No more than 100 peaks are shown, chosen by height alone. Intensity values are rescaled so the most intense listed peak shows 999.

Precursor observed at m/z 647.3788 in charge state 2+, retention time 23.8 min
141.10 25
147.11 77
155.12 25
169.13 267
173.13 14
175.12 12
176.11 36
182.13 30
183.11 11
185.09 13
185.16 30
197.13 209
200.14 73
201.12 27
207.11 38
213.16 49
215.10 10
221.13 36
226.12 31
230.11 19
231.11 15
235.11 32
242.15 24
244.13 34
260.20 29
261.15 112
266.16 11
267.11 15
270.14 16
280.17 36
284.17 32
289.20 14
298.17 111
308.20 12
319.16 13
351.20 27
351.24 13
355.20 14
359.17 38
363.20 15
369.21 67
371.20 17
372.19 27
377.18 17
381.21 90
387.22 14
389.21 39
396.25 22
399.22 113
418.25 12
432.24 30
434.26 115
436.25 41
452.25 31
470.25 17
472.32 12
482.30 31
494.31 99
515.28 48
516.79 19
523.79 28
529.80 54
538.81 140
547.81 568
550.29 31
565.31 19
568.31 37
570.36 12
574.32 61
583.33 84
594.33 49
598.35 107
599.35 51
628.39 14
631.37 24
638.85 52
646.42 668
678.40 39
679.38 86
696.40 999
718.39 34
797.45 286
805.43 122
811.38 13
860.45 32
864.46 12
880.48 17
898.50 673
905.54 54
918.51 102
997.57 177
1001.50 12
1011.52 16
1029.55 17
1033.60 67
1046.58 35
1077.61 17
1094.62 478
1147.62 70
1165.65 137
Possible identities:
1. KAPVTTPPLQNK (99%)
Mods: none; Formula: C58H100N16O17; Monoisotopic mass: 1292.7452 Da; Precursor mass error: -1.7 ppm; Intensity explained: 67%; Backbone bonds with an ion: 10 of 11; Protein match: AT5g04600/T32M21_200 (T32M21_200, Q9LZ65); Location: 47-58; Species: Arabidopsis thaliana; Residues the ladder does not order: P8-L9
Peak annotations: {"696.40": "y6", "898.50": "y8", "547.81": "y10++", "1094.62": "y10", "797.45": "y7", "169.13": "internal PV-CO", "197.13": "internal PV", "997.57": "y9", "538.81": "y10-H2O++", "1165.65": "y11", "399.22": "y7++", "261.15": "y2", "298.17": "internal PVT", "598.35": "b6", "679.38": "y6-NH3", "583.33": "y11++", "147.11": "y1", "200.14": "b2", "1033.60": "b10", "369.21": "internal APVT", "574.32": "b11++", "905.54": "b9", "599.35": "y5", "436.25": "internal PPLQ", "389.21": "y3", "280.17": "b3-NH3", "244.13": "y2-NH3", "182.13": "b2-H2O", "372.19": "y3-NH3", "201.12": "internal VT", "242.15": "internal LQ", "396.25": "b4", "565.31": "b11-H2O++", "880.48": "y8-H2O", "371.20": "y3-H2O", "173.13": "internal VT-CO", "570.36": "a6", "308.20": "internal PPL", "183.11": "b2-NH3"}

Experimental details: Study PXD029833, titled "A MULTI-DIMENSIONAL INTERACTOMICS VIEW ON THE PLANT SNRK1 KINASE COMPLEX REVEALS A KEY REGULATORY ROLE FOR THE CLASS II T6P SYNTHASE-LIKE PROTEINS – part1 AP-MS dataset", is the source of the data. Organism(s): Arabidopsis thaliana. Proteins were digested with trypsin.